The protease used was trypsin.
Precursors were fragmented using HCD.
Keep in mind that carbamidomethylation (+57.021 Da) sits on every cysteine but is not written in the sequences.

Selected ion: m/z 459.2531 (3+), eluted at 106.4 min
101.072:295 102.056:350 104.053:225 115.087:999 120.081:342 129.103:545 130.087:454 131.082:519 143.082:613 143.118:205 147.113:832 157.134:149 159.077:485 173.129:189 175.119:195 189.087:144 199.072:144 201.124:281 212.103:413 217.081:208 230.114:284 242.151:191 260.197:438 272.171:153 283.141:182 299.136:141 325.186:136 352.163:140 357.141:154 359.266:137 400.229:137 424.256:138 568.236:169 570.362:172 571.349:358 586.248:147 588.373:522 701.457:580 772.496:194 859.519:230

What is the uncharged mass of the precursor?
Result 1374.737 Da; calc: (m/z − 1.00728) × 3.

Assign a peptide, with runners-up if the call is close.
AASASESALQTVIK (prob. 99%)

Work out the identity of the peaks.
y1 147.113
y2 260.197
y3 359.266
y5 588.373
y6 701.457
y7 772.496
y8 859.519
b2 143.082
b3 230.114
y1-H2O 129.103
y1-NH3 130.087
y5-H2O 570.362
y5-NH3 571.349
b3-H2O 212.103
b4-H2O 283.141
b7-H2O 586.248
a2 115.087
internal-AS-CO 131.082
internal-AS 159.077
internal-TV-CO 173.129
internal-SE-CO 189.087
internal-SE-H2O 199.072
internal-TV 201.124
internal-SE 217.081
internal-LQ 242.151
Imm-Q 101.072
Imm-E 102.056

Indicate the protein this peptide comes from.
Laminin subunit alpha-3 (LAMA3, Q16787), residues 2196 to 2209.

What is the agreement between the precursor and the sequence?
Compared with the calculated m/z (459.2524), the error amounts to +1.5 ppm.

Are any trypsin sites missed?
None were missed.

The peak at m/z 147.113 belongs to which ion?
mz=147.113; ion=y1; description=the last residue (K), charge 1+